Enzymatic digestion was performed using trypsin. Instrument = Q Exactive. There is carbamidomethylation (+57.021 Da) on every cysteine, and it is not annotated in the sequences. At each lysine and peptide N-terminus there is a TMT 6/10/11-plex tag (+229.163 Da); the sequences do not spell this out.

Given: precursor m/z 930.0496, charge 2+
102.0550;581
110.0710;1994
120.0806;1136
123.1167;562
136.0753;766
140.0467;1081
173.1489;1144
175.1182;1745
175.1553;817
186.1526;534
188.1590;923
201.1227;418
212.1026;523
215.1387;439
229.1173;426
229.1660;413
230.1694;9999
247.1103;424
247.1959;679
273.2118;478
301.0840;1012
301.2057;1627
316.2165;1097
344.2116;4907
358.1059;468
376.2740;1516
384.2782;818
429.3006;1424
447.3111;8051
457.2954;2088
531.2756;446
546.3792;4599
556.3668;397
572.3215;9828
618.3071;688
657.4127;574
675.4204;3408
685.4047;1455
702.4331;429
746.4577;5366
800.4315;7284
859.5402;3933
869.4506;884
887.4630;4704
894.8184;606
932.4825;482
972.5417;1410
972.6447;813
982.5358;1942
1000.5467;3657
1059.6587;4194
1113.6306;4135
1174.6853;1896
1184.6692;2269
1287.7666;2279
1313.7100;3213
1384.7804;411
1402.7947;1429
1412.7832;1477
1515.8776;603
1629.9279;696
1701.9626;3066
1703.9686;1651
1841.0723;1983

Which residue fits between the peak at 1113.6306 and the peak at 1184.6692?
They sit 71.0386 apart, and that matches alanine (A) (residue mass 71.0371).

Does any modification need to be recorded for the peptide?
No, nothing to report.

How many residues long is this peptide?
Its length is 13 residues.

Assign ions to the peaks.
[(447.3111, "y2 +KA"), (546.3792, "y3 +V"), (675.4204, "y4 +E"), (746.4577, "y5 +A"), (859.5402, "y6 +I"), (1059.6587, "y8 +SI"), (1174.6853, "y9 +D"), (1287.7666, "y10 +L"), (1402.7947, "y11 +D"), (1515.8776, "y12 +L"), (344.2116, "b1 +N"), (457.2954, "b2 +L"), (572.3215, "b3 +D"), (685.4047, "b4 +L"), (800.4315, "b5 +D"), (887.4630, "b6 +S"), (1000.5467, "b7 +I"), (1113.6306, "b8 +I"), (1184.6692, "b9 +A"), (1313.7100, "b10 +E"), (1412.7832, "b11 +V"), (657.4127, "y4-H2O"), (1384.7804, "y11-H2O"), (869.4506, "b6-H2O"), (982.5358, "b7-H2O"), (316.2165, "a1"), (429.3006, "a2"), (201.1227, "internal SI"), (229.1173, "internal LD"), (102.0550, "E immonium"), (230.1694, "cleaved tag")]

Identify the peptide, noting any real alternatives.
NLDLDSIIAEVKA (high, 99%)

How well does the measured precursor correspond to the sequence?
Since the calculated m/z is 930.0481, the error works out to +1.6 ppm.

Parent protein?
Keratin, type II cytoskeletal 5 (KRT5, P13647, Homo sapiens), residues 332 to 344 (not unique: other genes encoding it, 3).

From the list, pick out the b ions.
b1, b2, b3, b4, b5, b6, b7, b8, b9, b10 and b11.

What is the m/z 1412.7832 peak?
m/z 1412.7832 = b11; the first 11 residues (NLDLDSIIAEV), charge 1+.